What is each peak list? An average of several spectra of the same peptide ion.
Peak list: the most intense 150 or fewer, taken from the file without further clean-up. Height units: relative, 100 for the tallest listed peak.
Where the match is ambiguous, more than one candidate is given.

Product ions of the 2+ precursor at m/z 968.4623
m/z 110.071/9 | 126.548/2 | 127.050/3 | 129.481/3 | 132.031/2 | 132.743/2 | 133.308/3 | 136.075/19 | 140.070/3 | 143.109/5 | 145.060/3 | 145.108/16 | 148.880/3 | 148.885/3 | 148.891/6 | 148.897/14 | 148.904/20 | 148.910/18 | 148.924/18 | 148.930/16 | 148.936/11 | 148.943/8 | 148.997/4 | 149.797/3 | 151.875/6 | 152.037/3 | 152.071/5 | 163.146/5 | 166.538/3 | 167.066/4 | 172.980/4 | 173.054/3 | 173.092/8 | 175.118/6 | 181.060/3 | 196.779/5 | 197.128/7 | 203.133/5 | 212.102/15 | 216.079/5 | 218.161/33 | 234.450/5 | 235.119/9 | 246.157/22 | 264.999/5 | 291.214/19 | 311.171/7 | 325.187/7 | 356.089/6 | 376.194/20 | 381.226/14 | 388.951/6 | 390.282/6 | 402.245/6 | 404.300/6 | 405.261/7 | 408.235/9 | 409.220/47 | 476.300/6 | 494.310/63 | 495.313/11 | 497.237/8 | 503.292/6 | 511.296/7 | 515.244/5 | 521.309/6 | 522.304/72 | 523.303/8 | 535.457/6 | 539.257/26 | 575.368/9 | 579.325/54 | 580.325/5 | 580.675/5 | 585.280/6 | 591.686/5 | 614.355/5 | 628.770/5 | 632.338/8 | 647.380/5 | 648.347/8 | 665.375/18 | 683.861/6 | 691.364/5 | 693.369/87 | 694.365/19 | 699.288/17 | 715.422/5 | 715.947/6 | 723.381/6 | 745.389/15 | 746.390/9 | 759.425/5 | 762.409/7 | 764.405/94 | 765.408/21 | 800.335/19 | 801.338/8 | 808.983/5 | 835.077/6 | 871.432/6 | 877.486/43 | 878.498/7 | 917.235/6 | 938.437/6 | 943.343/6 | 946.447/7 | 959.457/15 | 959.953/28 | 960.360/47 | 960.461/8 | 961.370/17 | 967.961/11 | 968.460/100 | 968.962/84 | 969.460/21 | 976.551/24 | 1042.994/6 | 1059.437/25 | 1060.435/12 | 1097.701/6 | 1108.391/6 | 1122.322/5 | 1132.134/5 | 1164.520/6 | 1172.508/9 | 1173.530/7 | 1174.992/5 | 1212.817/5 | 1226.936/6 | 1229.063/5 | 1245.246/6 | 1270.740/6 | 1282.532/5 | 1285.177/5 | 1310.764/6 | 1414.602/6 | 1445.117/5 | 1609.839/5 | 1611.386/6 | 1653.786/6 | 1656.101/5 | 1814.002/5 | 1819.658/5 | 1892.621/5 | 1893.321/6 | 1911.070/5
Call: [+144.1021]-TYLGNALVC[+57.0215]TC[+57.0215]YGGSR
ID confidence: 0.99
Next best: none
Cleavages seen: 13 of 15; Residues whose order the peaks leave open: G13-S15
Annotated peaks: internal GS-H2O 127.050, imm Y 136.075, internal GS 145.060, tag ion 145.108, y1 175.118, a1 218.161, b1 246.157, y4 376.194, a2 381.226, b2 409.220, a3 494.310, a3 isotope 495.313, b3 522.304, b3 isotope 523.303, y5 539.257, b4 579.325, b4 isotope 580.325, a5 665.375, b5 693.369, b5 isotope 694.365, y6 699.288, b6 764.405, b6 isotope 765.408, y7 800.335, y7 isotope 801.338, b7 877.486, b7 isotope 878.498, y8-NH3 943.343, precursor-H2O^2 959.457, precursor-NH3^2 959.953, y8 960.360, precursor-NH3^2 isotope 960.461, y8 isotope 961.370, precursor^2 968.460, precursor^2 isotope 968.962, precursor^2 2nd isotope 969.460, b8 976.551, y9 1059.437, y9 isotope 1060.435, y10 1172.508, y10 isotope 1173.530

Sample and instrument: The sample material stems from Plasmodium falciparum. Fragmentation mode: HCD.